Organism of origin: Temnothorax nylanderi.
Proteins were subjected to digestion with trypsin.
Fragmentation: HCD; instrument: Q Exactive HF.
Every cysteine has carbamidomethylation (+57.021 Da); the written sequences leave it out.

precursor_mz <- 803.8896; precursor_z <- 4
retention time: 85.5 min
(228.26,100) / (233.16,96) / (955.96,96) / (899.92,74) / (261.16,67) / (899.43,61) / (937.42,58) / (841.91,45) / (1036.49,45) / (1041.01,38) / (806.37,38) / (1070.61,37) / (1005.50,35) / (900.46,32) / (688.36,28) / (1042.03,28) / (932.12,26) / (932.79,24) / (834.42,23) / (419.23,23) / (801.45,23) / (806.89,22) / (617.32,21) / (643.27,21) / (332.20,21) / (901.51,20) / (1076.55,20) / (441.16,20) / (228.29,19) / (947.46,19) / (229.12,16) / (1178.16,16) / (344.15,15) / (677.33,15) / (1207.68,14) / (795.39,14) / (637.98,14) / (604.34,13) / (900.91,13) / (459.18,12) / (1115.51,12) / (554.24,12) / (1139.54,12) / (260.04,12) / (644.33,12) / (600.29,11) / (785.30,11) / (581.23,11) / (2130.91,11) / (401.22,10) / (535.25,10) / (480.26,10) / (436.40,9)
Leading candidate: FIASPAGSTNDAAVIDACDEHGIVLAHTGFR (confidence 0.99)
Theoretical neutral mass: 3211.5357 Da | Share of listed intensity explained: 53%
Ions assigned: 229.12: int. ID | 233.16: a2 | 261.16: b2 | 332.20: b3 | 401.22: y7++ | 419.23: b4 | 480.26: y4 | 600.29: y5-NH3 | 604.34: y11++ | 617.32: y5 | 688.36: y6 | 801.45: y7 | 806.37: y14++ | 841.91: y15++ | 899.43: y16++ | 932.12: y27+++ | 947.46: y17-NH3++ | 955.96: y17++ | 1005.50: y18++ | 1041.01: y19++ | 1070.61: y10 | 1076.55: y20++ | 1115.51: b12-NH3 | 1207.68: y11